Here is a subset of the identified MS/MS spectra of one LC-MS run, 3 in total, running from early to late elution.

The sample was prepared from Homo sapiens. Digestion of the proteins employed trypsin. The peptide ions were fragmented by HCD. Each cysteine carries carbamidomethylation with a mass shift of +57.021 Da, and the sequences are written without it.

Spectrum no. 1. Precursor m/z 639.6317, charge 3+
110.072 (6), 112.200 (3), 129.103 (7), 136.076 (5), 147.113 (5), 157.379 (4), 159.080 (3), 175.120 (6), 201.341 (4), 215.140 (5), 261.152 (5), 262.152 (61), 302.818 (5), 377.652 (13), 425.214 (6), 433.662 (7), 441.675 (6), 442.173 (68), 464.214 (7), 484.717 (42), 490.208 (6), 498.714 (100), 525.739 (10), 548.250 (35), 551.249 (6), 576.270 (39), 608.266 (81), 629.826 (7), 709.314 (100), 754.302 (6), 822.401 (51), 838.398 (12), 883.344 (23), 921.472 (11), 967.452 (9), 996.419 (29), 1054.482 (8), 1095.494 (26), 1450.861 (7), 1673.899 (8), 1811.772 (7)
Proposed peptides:
1) YNHSHDQ[+0.9840]LVLTGSSDSR, probability 0.95
Mods: deamidation on Q7 | Share of listed intensity explained: 77% | Species: Homo sapiens | Stretches of unproven order: Y1-D6, S14-D15
Ions assigned:
imm. H: 110.072
imm. Y: 136.076
y1: 175.120
internal LT: 215.140
y2: 262.152
b6++: 377.652
b7-NH3++: 433.662
b7++: 442.173
y4: 464.214
b8-NH3++: 490.208
b8++: 498.714
b9++: 548.250
y5: 551.249
y6: 608.266
y7: 709.314
b6: 754.302
y8: 822.401
b7: 883.344
y9: 921.472
b8: 996.419
b9: 1095.494

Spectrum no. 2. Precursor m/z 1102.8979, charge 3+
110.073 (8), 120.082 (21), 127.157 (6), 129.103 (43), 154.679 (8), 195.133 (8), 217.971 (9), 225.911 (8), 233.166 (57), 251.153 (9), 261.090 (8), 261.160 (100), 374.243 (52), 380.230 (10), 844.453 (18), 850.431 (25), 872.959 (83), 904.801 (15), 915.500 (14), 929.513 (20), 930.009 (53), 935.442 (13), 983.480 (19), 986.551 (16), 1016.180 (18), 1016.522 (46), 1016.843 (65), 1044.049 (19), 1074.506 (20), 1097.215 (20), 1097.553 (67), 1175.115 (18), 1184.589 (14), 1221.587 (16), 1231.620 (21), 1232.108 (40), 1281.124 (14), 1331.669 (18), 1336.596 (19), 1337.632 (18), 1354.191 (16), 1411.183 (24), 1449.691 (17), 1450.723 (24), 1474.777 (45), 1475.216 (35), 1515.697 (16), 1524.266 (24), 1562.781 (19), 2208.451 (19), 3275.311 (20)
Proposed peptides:
1) FLVGTQSLKYDNQIHIIDFDDENNIINK, probability 0.90
Mods: none | Share of listed intensity explained: 55% | Species: Homo sapiens | Stretches of unproven order: F1-L2, V3-I14, E22-I25, I26-K28
Ions assigned:
imm. H: 110.073
imm. F: 120.082
y1-H2O: 129.103
a2: 233.166
internal IH: 251.153
b2: 261.160
y3: 374.243
y7: 844.453
y14++: 850.431
b15++: 872.959
b16++: 929.513
y26+++: 1016.180
y26+++ 13C: 1016.522
y9: 1074.506
p-NH3+++: 1097.215
p-NH3+++ 13C: 1097.553
y10: 1221.587
b21++: 1232.108
y11: 1336.596
y12: 1449.691
y13: 1562.781

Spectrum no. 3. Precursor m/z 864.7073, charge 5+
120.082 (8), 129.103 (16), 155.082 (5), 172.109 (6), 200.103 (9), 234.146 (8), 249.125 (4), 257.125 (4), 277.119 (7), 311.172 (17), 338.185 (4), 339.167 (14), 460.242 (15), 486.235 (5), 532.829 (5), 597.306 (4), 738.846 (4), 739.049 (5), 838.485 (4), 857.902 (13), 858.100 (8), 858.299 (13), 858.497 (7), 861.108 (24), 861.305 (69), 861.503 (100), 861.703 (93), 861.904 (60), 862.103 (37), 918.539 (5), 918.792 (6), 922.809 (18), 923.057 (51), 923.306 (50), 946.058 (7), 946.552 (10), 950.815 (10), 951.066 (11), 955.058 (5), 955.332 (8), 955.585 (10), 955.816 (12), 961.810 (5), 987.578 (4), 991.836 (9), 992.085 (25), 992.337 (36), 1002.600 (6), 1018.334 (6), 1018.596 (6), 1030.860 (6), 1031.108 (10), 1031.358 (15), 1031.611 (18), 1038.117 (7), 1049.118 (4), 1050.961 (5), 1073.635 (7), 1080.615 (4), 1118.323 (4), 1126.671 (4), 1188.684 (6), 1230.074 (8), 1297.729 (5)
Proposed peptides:
1) QAGVFEPTIVKVKSLKFATEAAITILRIDDLIKLHPESK, probability 0.90
Mods: none | Share of listed intensity explained: 52% | Species: Homo sapiens | Stretches of unproven order: Q1-A2, V4-E6, P7-K16, F17-A18, T19-E20, T24-D30, K33-L34, P36-E37, S38-K39
Ions assigned:
imm. F: 120.082
y1-H2O: 129.103
a2: 172.109
b2: 200.103
y2: 234.146
b3: 257.125
b4-H2O: 338.185
b4-NH3: 339.167
y4: 460.242
b5-NH3: 486.235
y9++: 532.829
y5: 597.306
y7: 838.485
p-H2O^5: 861.108
p-NH3^5: 861.305
p-NH3^5 13C: 861.503
p-NH3^5 13C2: 861.703
p-NH3^5 13C3: 861.904
y16++: 946.058
y16++ 13C: 946.552
y17++: 1002.600
y18++: 1038.117
y19++: 1073.635
y21++: 1188.684
y33+++: 1230.074
y23++: 1297.729